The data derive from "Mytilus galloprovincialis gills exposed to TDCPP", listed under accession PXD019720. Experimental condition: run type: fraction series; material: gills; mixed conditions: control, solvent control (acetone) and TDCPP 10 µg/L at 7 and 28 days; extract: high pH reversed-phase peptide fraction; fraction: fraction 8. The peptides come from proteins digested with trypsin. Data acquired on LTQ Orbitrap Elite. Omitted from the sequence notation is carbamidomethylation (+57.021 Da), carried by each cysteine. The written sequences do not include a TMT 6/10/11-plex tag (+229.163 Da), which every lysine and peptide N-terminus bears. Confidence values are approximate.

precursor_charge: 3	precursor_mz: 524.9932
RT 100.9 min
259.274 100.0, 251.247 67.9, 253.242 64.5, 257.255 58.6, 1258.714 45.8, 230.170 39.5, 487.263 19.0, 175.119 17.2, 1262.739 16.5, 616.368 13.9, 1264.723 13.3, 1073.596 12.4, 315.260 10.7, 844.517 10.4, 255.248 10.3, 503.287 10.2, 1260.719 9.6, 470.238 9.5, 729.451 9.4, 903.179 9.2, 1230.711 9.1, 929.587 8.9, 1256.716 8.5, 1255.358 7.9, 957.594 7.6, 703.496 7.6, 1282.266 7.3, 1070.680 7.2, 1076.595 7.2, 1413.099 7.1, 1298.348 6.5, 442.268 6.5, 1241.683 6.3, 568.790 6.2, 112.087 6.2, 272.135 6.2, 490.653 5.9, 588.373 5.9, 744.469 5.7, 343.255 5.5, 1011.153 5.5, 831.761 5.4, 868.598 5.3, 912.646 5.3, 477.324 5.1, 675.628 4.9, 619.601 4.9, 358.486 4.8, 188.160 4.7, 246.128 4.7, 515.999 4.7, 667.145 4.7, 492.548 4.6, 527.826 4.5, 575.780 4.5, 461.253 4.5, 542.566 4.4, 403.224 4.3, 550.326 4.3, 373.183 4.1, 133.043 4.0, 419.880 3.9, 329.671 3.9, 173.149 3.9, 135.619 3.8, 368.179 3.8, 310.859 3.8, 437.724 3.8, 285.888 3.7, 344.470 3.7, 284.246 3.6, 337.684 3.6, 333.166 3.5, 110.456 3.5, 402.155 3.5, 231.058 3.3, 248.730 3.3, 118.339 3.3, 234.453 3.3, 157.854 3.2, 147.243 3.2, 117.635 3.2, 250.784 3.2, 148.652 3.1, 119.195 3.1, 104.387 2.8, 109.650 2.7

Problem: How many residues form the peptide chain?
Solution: Residues: 9.

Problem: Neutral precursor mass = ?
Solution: The neutral mass is 1571.958 Da, from (m/z − 1.00728) × 3.

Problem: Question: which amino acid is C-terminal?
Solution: R, that is, arginine.

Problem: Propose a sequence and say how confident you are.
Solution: ICLLKPTNR
Estimated probability: 99%
Other candidates: -

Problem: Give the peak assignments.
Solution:
* 112.09 = immonium R-NH3
* 133.04 = immonium C(cam)
* 175.12 = y1
* 230.17 = cleaved tag
* 272.14 = y2-NH3
* 315.26 = a1
* 343.26 = b1
* 373.18 = y3-NH3
* 470.24 = y4-NH3
* 487.26 = y4
* 503.29 = b2
* 588.37 = a3
* 616.37 = b3
* 729.45 = b4
* 844.52 = y5
* 957.59 = y6
* 1070.68 = y7
* 1230.71 = y8

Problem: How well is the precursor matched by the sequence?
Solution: The mass error is -0.6 ppm, as the calculated m/z is 524.9935.

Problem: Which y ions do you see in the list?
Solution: y1, y4, y5, y6, y7 and y8.